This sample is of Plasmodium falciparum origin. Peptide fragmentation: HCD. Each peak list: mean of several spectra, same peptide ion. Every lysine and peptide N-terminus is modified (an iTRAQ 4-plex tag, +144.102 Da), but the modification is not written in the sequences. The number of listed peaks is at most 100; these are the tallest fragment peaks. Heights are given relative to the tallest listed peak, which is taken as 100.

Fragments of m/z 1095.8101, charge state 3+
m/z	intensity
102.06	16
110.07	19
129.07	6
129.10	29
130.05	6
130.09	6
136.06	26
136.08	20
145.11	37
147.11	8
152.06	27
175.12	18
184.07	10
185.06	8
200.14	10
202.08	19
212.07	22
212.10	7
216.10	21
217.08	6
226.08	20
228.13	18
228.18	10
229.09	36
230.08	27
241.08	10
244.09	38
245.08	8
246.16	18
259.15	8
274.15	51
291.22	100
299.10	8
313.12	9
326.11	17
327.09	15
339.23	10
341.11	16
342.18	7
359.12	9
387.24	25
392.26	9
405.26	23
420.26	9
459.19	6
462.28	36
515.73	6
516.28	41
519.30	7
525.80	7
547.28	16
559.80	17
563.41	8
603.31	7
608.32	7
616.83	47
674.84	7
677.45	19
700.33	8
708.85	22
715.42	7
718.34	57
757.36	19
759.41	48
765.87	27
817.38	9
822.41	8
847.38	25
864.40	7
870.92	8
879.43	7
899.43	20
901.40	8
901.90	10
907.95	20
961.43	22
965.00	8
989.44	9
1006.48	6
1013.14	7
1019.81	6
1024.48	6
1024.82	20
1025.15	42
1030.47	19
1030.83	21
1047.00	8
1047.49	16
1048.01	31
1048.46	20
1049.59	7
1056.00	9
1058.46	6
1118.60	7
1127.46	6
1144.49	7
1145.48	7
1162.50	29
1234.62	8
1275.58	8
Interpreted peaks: y1 = 291.22, b5 = 718.34, b1 = 274.15, y8-H3PO4++ = 616.83, b3 = 516.28, tag ion = 145.11, b9 = 1162.50, b2 = 387.24, b6 = 847.38, b7 = 961.43, b8 = 1048.46, y3 = 677.45, a1 = 246.16, y7-H3PO4++ = 559.80, internal-DEN-H2O = 341.11, E immonium = 102.06, y3++ = 339.23, internal-DEN = 359.12, b5-H2O = 700.33, y2 = 563.41, b10 = 1275.58, y6 = 1049.59, b9-NH3 = 1145.48, b4 = 603.31, b9-H2O = 1144.49, internal-NIN = 342.18, y7-H3PO4 = 1118.60
Proposed peptides: {"EIESDENSNIGNINS(+79.97)DNS(+79.97)NEENKK": "99%"}
Mods: phosphorylation on S15 and phosphorylation on S18
Intensity explained: 37%
Order not fixed by the main ion series: G11-S18, N19-E21